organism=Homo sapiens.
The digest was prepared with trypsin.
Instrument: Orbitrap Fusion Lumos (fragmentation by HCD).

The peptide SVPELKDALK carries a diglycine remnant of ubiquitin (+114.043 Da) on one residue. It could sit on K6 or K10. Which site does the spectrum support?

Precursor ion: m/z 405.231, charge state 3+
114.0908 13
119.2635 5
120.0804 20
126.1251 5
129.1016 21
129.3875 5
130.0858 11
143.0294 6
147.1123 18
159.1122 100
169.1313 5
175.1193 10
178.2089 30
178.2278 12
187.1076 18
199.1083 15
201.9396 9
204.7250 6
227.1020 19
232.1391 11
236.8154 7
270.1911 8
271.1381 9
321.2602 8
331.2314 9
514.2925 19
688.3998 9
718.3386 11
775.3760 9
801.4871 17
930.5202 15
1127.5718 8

y1 at 147.1123 and y3 at 331.2314 can be explained by K6 but not by K10. The peptide is SVPELK[GG]DALK; the site is K6.

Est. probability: 0.99
Peak assignments: y1 147.1123 | y3 331.2314 | y5 688.3998 | y6 801.4871 | y7 930.5202 | y8^2 514.2925 | b2 187.1076 | y1-H2O 129.1016 | y1-NH3 130.0858 | a2 159.1122 | internal PE-CO 199.1083 | internal PE 227.1020